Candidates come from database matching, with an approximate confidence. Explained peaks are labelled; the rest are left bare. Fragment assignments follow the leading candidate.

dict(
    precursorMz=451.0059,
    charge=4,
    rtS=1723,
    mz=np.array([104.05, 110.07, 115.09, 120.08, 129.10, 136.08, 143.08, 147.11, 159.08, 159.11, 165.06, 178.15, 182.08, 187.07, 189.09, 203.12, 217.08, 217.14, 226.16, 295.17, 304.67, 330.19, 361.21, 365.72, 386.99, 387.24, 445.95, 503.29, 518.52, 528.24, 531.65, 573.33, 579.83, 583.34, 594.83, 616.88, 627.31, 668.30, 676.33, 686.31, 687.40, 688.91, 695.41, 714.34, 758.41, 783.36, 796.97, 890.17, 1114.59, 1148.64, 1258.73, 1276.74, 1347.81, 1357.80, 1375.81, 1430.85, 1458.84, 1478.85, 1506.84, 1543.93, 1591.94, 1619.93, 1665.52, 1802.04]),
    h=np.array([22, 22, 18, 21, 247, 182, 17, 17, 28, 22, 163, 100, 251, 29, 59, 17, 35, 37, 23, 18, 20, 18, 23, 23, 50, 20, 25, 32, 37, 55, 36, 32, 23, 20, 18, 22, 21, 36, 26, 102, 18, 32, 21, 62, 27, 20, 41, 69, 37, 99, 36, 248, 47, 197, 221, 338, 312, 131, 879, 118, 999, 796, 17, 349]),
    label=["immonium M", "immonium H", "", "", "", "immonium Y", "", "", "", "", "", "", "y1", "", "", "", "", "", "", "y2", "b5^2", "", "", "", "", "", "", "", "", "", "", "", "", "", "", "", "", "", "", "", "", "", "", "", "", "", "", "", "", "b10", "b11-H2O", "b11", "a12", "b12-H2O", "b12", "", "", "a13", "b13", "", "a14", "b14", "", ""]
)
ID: SRAHRIGQNKKVMIY [very strong, 99%]
Modified residues: none
Calculated monoisotopic mass: 1799.9941 Da
Error: +0.2 ppm
Bond coverage: 6 of 14
Neutral mass: 1799.994 Da
Order not fixed by the main ion series: S1-R5, I6-K10

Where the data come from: Taxon: Homo sapiens. Sample details: strain: ECN90 beta-cell line; material: pancreatic beta cells; treatment: interferon-alpha; fraction: odd HPLC fractions pool. Protease: none. The peptides were measured on Q Exactive HF.